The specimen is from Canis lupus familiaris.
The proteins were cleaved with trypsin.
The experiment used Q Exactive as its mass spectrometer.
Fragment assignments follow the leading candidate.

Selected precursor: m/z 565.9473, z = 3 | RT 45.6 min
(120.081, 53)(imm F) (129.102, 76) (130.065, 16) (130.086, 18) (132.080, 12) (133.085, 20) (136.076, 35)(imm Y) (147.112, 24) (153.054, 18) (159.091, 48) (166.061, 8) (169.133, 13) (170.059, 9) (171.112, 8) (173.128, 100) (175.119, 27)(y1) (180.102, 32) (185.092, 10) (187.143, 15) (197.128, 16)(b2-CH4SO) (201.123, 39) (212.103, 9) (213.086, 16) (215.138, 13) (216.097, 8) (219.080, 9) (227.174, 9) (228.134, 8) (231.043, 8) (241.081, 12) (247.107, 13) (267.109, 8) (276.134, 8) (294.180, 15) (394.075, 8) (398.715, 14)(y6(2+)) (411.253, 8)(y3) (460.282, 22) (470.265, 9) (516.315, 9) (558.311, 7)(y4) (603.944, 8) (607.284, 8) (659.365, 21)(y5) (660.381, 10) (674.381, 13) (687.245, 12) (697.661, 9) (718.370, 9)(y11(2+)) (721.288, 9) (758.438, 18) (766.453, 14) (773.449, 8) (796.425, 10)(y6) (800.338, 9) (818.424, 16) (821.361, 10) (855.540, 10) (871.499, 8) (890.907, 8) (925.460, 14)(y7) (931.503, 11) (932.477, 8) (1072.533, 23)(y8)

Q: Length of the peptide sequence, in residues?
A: Number of residues: 13.

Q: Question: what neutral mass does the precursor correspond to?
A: The m/z less the proton mass (1.00728), all multiplied by 3, is 1694.820 Da.

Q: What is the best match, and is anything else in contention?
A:
1. IM[Oxidation]YTVFEHTFHVR (99%)

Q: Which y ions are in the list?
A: y1, y3, y4, y5, y6, y7, y8 and y11.